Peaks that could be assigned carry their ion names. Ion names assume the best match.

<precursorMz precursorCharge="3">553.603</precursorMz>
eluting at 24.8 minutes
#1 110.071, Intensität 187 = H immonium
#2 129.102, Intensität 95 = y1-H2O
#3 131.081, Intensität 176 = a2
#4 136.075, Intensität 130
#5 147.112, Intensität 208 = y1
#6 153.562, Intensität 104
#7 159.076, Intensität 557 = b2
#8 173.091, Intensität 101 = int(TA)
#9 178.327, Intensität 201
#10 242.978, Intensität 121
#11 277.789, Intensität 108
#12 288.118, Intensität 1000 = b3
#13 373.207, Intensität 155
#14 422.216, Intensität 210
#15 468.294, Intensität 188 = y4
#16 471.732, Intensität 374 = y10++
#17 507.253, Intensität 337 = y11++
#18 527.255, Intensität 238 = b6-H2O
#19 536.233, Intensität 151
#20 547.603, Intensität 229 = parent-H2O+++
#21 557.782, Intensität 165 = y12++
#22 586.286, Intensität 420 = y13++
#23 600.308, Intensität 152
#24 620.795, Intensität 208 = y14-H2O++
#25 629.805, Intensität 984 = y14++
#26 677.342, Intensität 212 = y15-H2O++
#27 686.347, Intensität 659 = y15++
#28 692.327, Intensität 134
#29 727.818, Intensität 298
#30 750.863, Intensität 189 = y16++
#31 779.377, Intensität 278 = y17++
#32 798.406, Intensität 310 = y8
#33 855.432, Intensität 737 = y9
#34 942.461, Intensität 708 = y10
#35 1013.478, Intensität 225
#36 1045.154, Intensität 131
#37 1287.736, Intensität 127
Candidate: TGEISGTASGGDSAHALK
Reliability: 0.99
Chemical formula: C67H111N21O28 | Monoisotopic mass: 1657.7907 Da | Backbone bonds with an ion: 12 of 17 | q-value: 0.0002

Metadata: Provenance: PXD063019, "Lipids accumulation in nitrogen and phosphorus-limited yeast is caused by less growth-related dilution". The study covers Yarrowia lipolytica and Rhodotorula toruloides. The sample: strain: IFO0880; material: cells; method: label-free data-dependent acquisition, Orbitrap Fusion Lumos. enzyme=trypsin. Precursor fragmentation: HCD.